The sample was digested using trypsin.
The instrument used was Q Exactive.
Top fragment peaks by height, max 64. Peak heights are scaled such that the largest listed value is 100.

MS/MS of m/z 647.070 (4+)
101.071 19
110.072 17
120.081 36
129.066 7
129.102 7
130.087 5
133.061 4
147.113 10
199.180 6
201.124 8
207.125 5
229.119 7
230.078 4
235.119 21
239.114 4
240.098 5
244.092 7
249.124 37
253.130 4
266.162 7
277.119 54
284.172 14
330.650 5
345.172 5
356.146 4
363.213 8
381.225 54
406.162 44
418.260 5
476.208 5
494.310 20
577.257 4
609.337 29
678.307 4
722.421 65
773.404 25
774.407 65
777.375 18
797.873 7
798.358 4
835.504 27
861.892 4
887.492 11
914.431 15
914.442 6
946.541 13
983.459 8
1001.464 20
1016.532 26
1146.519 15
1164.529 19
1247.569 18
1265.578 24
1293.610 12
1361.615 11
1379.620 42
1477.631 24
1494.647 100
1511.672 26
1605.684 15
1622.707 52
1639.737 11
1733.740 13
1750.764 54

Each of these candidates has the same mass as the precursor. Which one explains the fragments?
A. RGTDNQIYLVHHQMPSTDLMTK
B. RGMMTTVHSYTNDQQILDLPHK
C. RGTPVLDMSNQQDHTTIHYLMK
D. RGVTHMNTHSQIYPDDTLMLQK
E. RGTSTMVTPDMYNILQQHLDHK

Select B (RGMMTTVHSYTNDQQILDLPHK). The b and y ions that match come to 1 for A, 21 for B, 1 for C, 1 for D and 2 for E.

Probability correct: 99%
Labelled peaks: y1 +K at 147.113, y2 +H at 284.172, y3 +P at 381.225, y4 +L at 494.310, y5 +D at 609.337, y6 +L at 722.421, y7 +I at 835.504, y7++ at 418.260, b3 +RGM at 345.172, b4 +M at 476.208, b5 +T at 577.257, b6 +T at 678.307, b7 +V at 777.375, b8 +H at 914.431, b9 +S at 1001.464, b10 +Y at 1164.529, b11 +T at 1265.578, b12 +N at 1379.620, b13 +D at 1494.647, b14 +Q at 1622.707, b15 +Q at 1750.764, y1-H2O at 129.102, y1-NH3 at 130.087, y2-H2O at 266.162, y3-H2O at 363.213, y8-NH3 at 946.541, b6-H2O++ at 330.650, b9-H2O at 983.459, b10-H2O at 1146.519, b11-H2O at 1247.569, b12-H2O at 1361.615, b13-NH3 at 1477.631, b14-NH3 at 1605.684, b15-NH3 at 1733.740, int(TV) at 201.124, int(PH-CO) at 207.125, int(LD) at 229.119, int(ND) at 230.078, int(PH) at 235.119, int(DQ) at 244.092, imm. Q at 101.071, imm. H at 110.072